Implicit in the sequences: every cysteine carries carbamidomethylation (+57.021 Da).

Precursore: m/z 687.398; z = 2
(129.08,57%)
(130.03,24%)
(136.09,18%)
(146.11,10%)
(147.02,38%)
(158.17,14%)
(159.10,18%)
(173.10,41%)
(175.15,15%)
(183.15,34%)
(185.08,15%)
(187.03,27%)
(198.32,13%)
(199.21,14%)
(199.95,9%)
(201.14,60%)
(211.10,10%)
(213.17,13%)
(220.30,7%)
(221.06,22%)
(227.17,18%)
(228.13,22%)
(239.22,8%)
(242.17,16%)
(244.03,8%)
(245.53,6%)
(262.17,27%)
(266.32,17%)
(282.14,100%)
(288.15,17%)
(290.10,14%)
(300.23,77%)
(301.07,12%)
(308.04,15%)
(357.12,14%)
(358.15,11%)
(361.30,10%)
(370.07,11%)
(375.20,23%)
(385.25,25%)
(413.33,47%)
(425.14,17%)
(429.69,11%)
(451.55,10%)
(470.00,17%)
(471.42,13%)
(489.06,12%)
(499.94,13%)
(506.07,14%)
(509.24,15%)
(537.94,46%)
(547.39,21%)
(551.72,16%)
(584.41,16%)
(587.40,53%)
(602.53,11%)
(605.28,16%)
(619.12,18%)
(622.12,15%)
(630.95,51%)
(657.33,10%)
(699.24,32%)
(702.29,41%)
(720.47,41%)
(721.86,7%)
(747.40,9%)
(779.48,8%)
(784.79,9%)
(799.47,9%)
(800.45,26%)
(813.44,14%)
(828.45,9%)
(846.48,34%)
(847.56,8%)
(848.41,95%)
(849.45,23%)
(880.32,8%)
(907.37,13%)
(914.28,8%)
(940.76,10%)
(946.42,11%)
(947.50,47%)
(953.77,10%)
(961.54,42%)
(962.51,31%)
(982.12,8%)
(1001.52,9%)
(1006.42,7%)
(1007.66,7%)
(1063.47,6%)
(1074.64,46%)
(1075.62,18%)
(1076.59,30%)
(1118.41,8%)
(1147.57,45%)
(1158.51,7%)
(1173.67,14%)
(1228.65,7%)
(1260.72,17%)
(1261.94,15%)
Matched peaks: 147.02 y(1)+ +K, 262.17 y(2)+ +D, 375.20 y(3)+ +L, 605.28 y(5)+ +TE, 720.47 y(6)+ +D, 848.41 y(7)+ +K, 961.54 y(8)+ +I, 1074.64 y(9)+ +L, 537.94 y(9)++, 1173.67 y(10)+ +V, 587.40 y(10)++, 1260.72 y(11)+ +S, 630.95 y(11)++, 201.14 b(2)+ +IS, 300.23 b(3)+ +V, 413.33 b(4)+ +L, 129.08 y(1)-H2O+, 244.03 y(2)-H2O+, 183.15 b(2)-H2O+, 282.14 b(3)-H2O+, 173.10 a(2)+, 385.25 a(4)+ or b(7)++, 849.45 y(7)+ isotope, 962.51 y(8)+ isotope, 1075.62 y(9)+ isotope
Interpretation: ISVLIKDTELDK 99%
Elemental formula: C61H108N14O21
Monoisotopic mass: 1372.7813 Da
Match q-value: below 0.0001
Source protein: Aspartokinase (ask, I7GFK4)
Measured neutral mass: 1372.781 Da
Order taken from the database: T8-E9

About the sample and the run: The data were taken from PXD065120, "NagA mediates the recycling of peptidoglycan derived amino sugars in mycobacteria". The sample comes from Mycolicibacterium smegmatis. Sample conditions: material: whole cells; medium: Middlebrook 7H9; time: mid-exponential phase (OD600 0.8); genotype: nagA deletion mutant. Digestion enzyme: trypsin. Acquisition instrument: Orbitrap Fusion. Low-resolution MS/MS; allow 0.5 m/z on fragment masses.